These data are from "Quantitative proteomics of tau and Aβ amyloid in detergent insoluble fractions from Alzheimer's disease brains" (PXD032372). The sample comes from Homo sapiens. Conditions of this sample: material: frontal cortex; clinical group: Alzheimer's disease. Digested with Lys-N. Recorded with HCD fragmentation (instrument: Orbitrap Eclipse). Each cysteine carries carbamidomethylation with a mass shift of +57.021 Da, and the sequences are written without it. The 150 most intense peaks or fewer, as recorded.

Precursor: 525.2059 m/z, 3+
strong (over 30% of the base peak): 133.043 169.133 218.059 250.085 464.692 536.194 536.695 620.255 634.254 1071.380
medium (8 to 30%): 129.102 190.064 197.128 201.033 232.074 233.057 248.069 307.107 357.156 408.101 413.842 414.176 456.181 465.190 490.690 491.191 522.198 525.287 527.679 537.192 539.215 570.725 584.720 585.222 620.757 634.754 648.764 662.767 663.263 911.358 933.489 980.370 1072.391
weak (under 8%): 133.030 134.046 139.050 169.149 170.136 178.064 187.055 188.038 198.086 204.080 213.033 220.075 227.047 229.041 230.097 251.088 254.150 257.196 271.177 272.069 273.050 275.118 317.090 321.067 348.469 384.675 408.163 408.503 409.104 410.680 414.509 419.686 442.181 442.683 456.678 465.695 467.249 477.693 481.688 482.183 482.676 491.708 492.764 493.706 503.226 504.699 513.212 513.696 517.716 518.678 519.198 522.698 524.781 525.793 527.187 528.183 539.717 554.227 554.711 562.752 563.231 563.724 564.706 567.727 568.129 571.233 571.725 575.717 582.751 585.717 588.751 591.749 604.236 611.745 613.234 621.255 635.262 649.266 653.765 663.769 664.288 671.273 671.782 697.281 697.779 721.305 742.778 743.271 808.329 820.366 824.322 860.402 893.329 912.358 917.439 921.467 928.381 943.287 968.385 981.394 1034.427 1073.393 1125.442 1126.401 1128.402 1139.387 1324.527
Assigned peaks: b2²⁺ (129.10), C(cam) immonium (133.04), C(cam) immonium+i (134.05), y2-H2O (232.07), y2 (250.09), y2+i (251.09), internal-PVG (254.15), b2 (257.20), y3 (307.11), internal-CPV (357.16), internal-SCC (408.10), internal-SCC+i (409.10), internal-CPVG (414.18), b7²⁺ (456.18), b7²⁺+i (456.68), y5 (503.23), parent-H2O³⁺ (519.20), b8-H2O²⁺ (527.19), b8-NH3²⁺ (527.68), b8-NH3²⁺+i (528.18), b8²⁺ (536.19), b8²⁺+i (536.70), b8²⁺+2i (537.19), internal-CCSC (568.13), b9-H2O²⁺ (575.72), b9²⁺ (584.72), b9²⁺+i (585.22), b10²⁺ (634.25), b10²⁺+i (634.75), b10²⁺+2i (635.26), b11-H2O²⁺ (653.77), b11²⁺ (662.77), b11²⁺+i (663.26), b11²⁺+2i (663.77), b5 (664.29), b12²⁺ (742.78), b7 (911.36), b7+i (912.36), b8 (1071.38), b8+i (1072.39), b8+2i (1073.39), b11 (1324.53)
Hits:
#1 KKSCCSCCPVGCA: 99%
Modifications: only the fixed ones
Monoisotopic mass: 1572.5975 Da
Mass error: -1.1 ppm
Intensity explained: 45%
Cleavages seen: 8 of 12
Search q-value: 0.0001
Neutral mass: 1572.596 Da